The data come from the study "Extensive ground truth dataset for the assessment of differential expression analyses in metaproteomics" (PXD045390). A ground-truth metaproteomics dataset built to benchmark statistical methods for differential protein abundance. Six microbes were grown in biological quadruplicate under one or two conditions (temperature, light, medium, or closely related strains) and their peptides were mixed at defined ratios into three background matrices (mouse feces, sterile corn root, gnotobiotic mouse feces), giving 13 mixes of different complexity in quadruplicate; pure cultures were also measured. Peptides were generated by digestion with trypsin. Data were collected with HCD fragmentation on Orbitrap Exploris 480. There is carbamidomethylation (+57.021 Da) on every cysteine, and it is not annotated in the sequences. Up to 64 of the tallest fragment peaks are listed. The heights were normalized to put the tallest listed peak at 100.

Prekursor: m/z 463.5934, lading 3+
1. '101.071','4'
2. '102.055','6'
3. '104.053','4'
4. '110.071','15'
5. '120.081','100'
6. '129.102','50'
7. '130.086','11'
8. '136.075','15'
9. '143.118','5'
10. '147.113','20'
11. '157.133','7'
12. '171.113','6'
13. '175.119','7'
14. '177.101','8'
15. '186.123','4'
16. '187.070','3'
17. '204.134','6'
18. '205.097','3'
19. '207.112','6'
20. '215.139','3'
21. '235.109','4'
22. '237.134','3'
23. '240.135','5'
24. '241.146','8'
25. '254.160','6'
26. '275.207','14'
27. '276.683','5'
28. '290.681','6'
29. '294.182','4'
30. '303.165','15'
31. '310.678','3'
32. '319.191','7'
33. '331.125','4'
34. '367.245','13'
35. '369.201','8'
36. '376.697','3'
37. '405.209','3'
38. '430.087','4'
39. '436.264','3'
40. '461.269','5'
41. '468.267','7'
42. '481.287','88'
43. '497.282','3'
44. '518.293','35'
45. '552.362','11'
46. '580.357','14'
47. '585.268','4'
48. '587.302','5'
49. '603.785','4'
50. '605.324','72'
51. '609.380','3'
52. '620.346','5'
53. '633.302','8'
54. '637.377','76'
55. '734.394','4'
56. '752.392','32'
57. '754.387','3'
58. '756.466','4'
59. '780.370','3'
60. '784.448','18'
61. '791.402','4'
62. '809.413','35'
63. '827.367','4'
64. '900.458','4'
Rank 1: RPLNVGFSGGEKK, probability 99%
Mods: none
Molecular formula: C61H101N19O18
Calculated mass: 1387.7572 Da
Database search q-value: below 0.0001
Precursor neutral mass: 1387.758 Da
Order taken from the database: R1-P2, G10-E11
Annotation: E immonium = 102.055, F immonium = 120.081, y1-H2O = 129.102, y1-NH3 = 130.086, y1 = 147.113, b3-H2O++ = 175.119, internal GF-CO = 177.101, internal GE = 187.070, internal GF = 205.097, internal FS-CO = 207.112, internal FS = 235.109, b2-NH3 = 237.134, b4++ = 241.146, b2 = 254.160, y2 = 275.207, b5++ = 290.681, y6++ = 303.165, b6-NH3++ = 310.678, b6++ = 319.191, internal SGGE = 331.125, b3 = 367.245, y7++ = 376.697, y8++ = 405.209, y4 = 461.269, b4 = 481.287, y5 = 518.293, a5 = 552.362, b5 = 580.357, y6 = 605.324, a6 = 609.380, b6-NH3 = 620.346, b6 = 637.377, y7 = 752.392, b7 = 784.448, y8-H2O = 791.402, y8 = 809.413